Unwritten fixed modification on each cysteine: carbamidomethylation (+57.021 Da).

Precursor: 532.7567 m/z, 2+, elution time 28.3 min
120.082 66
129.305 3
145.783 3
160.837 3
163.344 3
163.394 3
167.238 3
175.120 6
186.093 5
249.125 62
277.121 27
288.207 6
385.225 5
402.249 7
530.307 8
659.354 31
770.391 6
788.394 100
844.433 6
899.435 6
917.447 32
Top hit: FEEEQNLR
Reliability: almost certain
Theoretical neutral mass: 1063.4934 Da; Precursor mass error: +5.1 ppm; Matched intensity: 92%; Bond coverage: 7 of 7; From protein: 4-hydroxyphenylpyruvate dioxygenase (HPD, P32754); Position in protein: 371-378; Species: Homo sapiens; Order taken from the database: none
Fragment assignments: 175.120 is y1 | 288.207 is y2 | 402.249 is y3 | 530.307 is y4 | 659.354 is y5 | 788.394 is y6 | 917.447 is y7 | 277.121 is b2 | 385.225 is y3-NH3 | 770.391 is y6-H2O | 899.435 is y7-H2O | 249.125 is a2 | 120.082 is imm F

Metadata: Taxon: Homo sapiens. Fragmentation technique: HCD.